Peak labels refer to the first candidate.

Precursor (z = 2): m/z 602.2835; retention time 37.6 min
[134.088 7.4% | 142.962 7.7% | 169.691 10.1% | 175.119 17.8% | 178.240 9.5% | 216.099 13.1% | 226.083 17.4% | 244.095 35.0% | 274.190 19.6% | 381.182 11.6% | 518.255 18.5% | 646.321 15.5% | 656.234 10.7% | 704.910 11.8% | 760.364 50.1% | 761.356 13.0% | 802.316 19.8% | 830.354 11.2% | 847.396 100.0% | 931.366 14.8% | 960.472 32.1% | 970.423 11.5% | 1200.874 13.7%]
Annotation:
- y1, 175.12
- y2, 274.19
- y4, 518.26
- y5, 646.32
- y6, 760.36
- y7, 847.40
- y8, 960.47
- b2, 244.10
- b2-H2O, 226.08
- a2, 216.10
Peptide: ENLSNQDEVR
Assignment confidence: 99%
Modifications: none | Formula: C47H78N16O21 | Theoretical neutral mass: 1202.5527 Da | Mass error: -0.2 ppm | Cleavages seen: 7 of 9 | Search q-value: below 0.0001 | From protein: DNA polymerase V (CELE_K04C2.2, Q21210) | Organism: Caenorhabditis elegans | Precursor neutral mass: 1202.552 Da | Residues whose order the peaks leave open: E1-N2, D7-E8

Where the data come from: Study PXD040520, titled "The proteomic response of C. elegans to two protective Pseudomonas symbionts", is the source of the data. In terms of species, the sample is from Caenorhabditis elegans. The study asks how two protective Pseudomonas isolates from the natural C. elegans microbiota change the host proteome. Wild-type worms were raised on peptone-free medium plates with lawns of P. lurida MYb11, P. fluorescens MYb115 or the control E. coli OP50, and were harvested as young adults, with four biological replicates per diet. Recorded for this sample: material: whole body; genotype: wild type; treatment: Pseudomonas lurida MYb11; time: 12 h post L4 (young adult); medium: peptone-free medium plates. Enzymatic digestion was performed using trypsin. Fragmentation was carried out by HCD, with Orbitrap Fusion Lumos as the instrument.